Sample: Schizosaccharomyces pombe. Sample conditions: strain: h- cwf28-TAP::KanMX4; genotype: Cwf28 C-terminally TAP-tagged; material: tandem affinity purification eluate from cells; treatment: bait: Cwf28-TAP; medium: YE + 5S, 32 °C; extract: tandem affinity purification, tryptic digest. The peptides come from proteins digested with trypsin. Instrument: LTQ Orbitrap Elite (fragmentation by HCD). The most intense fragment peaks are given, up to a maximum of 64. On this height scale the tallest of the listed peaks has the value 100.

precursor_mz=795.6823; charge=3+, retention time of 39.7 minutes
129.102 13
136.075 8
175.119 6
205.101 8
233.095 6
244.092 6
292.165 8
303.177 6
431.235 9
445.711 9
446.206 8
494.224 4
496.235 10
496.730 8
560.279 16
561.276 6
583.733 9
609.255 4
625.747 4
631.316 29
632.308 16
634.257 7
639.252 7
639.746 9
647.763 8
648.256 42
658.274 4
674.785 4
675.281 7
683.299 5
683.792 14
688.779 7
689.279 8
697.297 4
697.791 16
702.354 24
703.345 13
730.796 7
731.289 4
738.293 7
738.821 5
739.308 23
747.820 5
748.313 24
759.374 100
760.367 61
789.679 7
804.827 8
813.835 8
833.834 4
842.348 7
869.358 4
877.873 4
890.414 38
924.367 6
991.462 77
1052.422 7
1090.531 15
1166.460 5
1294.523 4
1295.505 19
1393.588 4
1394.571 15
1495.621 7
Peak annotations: 136.075 (immonium Y), 175.119 (y1), 205.101 (TM-CO internal), 233.095 (TM internal), 244.092 (NE internal), 292.165 (b2), 303.177 (y2), 431.235 (y3), 445.711 (y8^2), 494.224 (b4), 496.235 (y9^2), 560.279 (y4), 583.733 (b10^2), 609.255 (b5), 631.316 (y5), 639.252 (b11-H2O^2), 639.746 (b11-NH3^2), 648.256 (b11^2), 688.779 (b12-H2O^2), 689.279 (b12-NH3^2), 697.791 (b12^2), 702.354 (y6), 738.293 (b6), 739.308 (b13-H2O^2), 748.313 (b13^2), 759.374 (y7), 789.679 (p-H2O^3), 804.827 (b14-H2O^2), 813.835 (b14^2), 833.834 (b15-NH3^2), 842.348 (b15^2), 890.414 (y8), 924.367 (b8), 991.462 (y9), 1052.422 (b9), 1090.531 (y10), 1166.460 (b10), 1295.505 (b11), 1394.571 (b12), 1495.621 (b13)
Assignment: YKDSN[Deamidated]EGEQNEVTMGAAEQQR (confidence 98%)
Modified residues: deamidation on N5
Elemental formula: C95H149N29O41S
Monoisotopic mass: 2384.0186 Da
Backbone bonds with an ion: 17 of 20
Protein's organism: Schizosaccharomyces pombe
Residues the ladder does not order: Y1-K2, D3-S4, G7-E8